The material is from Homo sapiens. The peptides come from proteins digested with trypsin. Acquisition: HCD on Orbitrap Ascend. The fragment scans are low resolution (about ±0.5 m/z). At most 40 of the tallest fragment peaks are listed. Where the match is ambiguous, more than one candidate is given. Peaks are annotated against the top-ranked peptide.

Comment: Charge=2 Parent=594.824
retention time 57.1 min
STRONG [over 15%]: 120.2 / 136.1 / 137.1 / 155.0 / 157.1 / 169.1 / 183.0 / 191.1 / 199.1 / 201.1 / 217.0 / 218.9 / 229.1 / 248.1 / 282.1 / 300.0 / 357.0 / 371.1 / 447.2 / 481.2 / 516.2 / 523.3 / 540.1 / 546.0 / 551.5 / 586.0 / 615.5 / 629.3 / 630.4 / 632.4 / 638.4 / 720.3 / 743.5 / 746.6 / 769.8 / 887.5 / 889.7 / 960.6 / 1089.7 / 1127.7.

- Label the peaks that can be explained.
  y1 (155.0), y4 (516.2), y5 (629.3), y7 (889.7), y8 (960.6), y8++ (481.2), y9 (1089.7), b2 (229.1), b3 (300.0), b4 (447.2), y1-H2O (137.1), b3-H2O (282.1), b8-H2O (887.5), a2 (201.1), prec-H2O++ (586.0), F immonium (120.2)

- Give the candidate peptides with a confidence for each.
  VEAFLITMEK(+8.01) 99%

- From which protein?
  Insulin-degrading enzyme (IDE, P14735), residues 863 to 872.

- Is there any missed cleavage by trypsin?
  No, none.

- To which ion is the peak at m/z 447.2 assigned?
  m/z 447.2, ion b4, the first 4 residues (VEAF), charge 1+.